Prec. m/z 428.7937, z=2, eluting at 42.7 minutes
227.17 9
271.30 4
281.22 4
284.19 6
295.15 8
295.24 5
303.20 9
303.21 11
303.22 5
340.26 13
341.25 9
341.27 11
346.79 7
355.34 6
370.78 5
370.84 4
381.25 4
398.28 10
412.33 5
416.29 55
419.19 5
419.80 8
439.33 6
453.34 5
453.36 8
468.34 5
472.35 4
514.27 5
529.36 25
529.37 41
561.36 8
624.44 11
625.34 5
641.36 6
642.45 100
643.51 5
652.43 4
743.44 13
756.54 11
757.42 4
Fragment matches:
| m/z | ion |
|---|---|
| 303.21 | y3 +VGK |
| 416.29 | y4 +L |
| 529.37 | y5 +I |
| 642.45 | y6 +L |
| 419.80 | p-H2O^2 |
| 340.26 | LLI internal |
| 439.33 | LILV internal |
| 453.34 | LLIL internal |
Proposed peptide: TLLILVGK
How sure: 0.99
Modifications: none | Monoisotopic mass: 855.5793 Da | Precursor mass error: -7.6 ppm | Bonds covered: 4 of 7 | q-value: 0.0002 | Species: Caulobacter vibrioides | Observed mass: 855.573 Da

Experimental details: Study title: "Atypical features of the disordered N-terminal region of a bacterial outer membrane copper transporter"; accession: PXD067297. The origin of the sample is Caulobacter vibrioides NA1000. Sample conditions: strain: NA1000; medium: PYE. Protease for the digest: trypsin. The peptides were measured on timsTOF Pro.